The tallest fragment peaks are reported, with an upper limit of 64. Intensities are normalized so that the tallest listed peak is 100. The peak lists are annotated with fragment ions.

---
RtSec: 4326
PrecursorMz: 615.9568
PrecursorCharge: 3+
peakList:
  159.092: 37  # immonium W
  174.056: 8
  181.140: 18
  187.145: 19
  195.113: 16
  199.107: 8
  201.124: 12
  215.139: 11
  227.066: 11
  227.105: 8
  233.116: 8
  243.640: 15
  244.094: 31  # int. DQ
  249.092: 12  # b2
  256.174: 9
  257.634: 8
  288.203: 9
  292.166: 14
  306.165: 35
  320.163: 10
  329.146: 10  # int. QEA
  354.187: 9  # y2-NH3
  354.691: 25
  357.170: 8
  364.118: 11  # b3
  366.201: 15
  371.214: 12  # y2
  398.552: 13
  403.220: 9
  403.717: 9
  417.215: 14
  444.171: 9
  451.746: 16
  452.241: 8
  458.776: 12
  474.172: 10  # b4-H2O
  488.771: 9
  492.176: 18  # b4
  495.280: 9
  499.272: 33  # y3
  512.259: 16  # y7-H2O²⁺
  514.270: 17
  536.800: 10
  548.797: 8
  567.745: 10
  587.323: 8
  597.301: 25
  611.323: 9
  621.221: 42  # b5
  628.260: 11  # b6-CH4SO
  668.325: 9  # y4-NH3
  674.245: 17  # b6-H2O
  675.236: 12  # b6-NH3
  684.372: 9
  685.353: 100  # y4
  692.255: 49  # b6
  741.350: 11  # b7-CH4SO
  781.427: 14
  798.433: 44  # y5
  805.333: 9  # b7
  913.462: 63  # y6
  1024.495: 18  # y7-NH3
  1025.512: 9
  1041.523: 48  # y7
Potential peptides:
  M[Oxidation]TDQEAIQDLWQWR[Label:13C(6)15N(4)] (prob. 99%)
Molecular formula: C74[13C]6H118N18[15N]4O26S | Theoretical neutral mass: 1844.8391 Da | Explained intensity: 56% | Protein: Nucleophosmin (NPM1, P06748) | Location: 278-291 | Measured neutral mass: 1844.849 Da | Order not shown by the fragments: M1-T2, W13-R14

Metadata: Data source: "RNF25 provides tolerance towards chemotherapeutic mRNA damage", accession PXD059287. Organism(s): Homo sapiens. Experimental condition: strain: HAP1; material: cells; dose: 5 µM; time: 4 hours; extract: diGly (ubiquitin remnant) peptide enrichment. Protease for the digest: trypsin. Instrument: Q Exactive Plus, HCD.